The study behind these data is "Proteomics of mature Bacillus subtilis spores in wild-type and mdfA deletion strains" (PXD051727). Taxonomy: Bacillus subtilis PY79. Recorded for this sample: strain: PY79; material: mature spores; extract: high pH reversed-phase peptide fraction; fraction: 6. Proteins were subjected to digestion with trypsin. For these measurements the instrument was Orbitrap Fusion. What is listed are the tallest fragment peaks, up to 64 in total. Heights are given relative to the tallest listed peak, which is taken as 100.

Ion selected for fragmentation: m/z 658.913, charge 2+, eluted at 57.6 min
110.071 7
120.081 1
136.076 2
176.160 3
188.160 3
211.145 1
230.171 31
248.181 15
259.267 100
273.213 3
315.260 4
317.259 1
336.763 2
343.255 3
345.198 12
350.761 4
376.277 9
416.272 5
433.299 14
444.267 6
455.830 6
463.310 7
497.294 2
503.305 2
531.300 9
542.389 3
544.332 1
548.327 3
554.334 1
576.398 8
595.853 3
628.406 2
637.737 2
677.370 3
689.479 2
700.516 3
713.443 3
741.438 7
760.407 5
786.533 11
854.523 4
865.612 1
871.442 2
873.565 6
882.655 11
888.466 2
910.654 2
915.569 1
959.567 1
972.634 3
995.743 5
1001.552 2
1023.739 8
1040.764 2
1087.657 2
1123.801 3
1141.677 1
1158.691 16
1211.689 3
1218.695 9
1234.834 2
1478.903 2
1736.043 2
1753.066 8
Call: (tmt)-DVSPLLSK(tmt)
Assignment confidence: confident
Modified residues: a TMT 6/10/11-plex tag on the N-terminus and a TMT 6/10/11-plex tag on K8 | Calculated monoisotopic mass: 1315.8117 Da | Bonds covered: 7 of 7
Marked peaks: 230.171 is tag ion, 345.198 is b_1, 376.277 is y_1, 416.272 is a_2, 444.267 is b_2, 463.310 is y_2, 503.305 is a_3, 531.300 is b_3, 576.398 is y_3, 689.479 is y_4, 713.443 is a_5, 741.438 is b_5, 786.533 is y_5, 854.523 is b_6, 873.565 is y_6, 972.634 is y_7